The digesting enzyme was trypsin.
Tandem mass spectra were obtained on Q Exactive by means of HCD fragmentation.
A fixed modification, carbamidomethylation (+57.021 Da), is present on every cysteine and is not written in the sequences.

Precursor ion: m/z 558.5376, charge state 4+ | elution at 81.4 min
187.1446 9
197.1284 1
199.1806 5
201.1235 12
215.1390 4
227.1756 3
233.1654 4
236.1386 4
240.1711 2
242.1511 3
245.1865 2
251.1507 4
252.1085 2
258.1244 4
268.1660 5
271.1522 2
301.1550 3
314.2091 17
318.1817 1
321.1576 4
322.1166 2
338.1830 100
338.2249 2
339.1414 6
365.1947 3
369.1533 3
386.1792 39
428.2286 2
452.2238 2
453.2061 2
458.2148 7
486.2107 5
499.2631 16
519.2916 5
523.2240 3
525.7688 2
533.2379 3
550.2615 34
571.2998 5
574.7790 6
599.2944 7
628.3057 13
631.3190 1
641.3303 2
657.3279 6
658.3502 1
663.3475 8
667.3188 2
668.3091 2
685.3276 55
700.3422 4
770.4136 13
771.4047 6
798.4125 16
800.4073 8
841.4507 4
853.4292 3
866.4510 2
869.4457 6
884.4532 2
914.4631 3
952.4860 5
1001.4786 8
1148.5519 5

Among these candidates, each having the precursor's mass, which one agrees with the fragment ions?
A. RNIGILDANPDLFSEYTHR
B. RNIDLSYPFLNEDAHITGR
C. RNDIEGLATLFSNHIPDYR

Answer: C

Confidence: 99%
Peaks accounted for:
* 187.1446 = internal TL-CO
* 197.1284 = internal TL-H2O
* 215.1390 = internal TL
* 242.1511 = internal GLA
* 251.1507 = internal HI
* 252.1085 = internal NH
* 271.1522 = b(2)
* 321.1576 = y(2)-NH3
* 338.1830 = y(2)
* 339.1414 = internal SNH
* 365.1947 = internal NHI
* 369.1533 = b(3)-NH3
* 386.1792 = b(3)
* 452.2238 = internal SNHI
* 453.2061 = y(3)
* 486.2107 = internal FSNH
* 499.2631 = b(4)
* 533.2379 = y(4)-NH3
* 550.2615 = y(4)
* 574.7790 = y(9) 2+
* 628.3057 = b(5)
* 631.3190 = y(10) 2+
* 663.3475 = y(5)
* 667.3188 = b(6)-H2O
* 685.3276 = b(6)
* 770.4136 = a(7)
* 798.4125 = b(7)
* 800.4073 = y(6)
* 841.4507 = a(8)
* 869.4457 = b(8)
* 952.4860 = b(9)-H2O
* 1001.4786 = y(8)
* 1148.5519 = y(9)